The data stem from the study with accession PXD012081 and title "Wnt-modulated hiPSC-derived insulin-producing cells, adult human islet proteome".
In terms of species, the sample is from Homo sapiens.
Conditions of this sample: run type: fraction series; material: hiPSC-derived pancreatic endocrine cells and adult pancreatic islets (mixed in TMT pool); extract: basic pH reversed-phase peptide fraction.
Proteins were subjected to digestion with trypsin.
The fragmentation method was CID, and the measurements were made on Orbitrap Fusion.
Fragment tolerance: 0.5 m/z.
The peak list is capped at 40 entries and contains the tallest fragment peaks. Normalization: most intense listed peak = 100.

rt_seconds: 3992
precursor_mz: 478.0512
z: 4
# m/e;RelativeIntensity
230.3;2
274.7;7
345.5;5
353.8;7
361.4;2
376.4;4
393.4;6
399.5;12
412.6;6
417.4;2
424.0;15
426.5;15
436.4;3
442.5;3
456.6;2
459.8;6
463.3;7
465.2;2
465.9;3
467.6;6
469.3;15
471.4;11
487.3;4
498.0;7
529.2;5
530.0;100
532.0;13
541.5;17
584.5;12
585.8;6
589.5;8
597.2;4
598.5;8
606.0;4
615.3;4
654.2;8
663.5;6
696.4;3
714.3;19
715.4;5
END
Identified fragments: 376.4 is y1, 424.0 is y3^2+, 530.0 is y5^2+, 598.5 is y6^2+, 399.5 is y6^3+, 615.3 is b4, 714.3 is b5, 426.5 is b6^2+, 471.4 is y2-H2O, 589.5 is y6-H2O^2+, 715.4 is b5 isotope
First choice: (tmt)-ANISVHPDK(tmt)LK(tmt) (high)
Mods: a TMT 6/10/11-plex tag on the N-terminus, a TMT 6/10/11-plex tag on K9 and a TMT 6/10/11-plex tag on K11
Elemental formula: C78[13C]12H152N19[15N]3O22
Error: -0.4 ppm
Bonds covered: 5 of 10
Neutral mass: 1908.176 Da
Order not fixed by the main ion series: A1-S4, P7-D8, K9-L10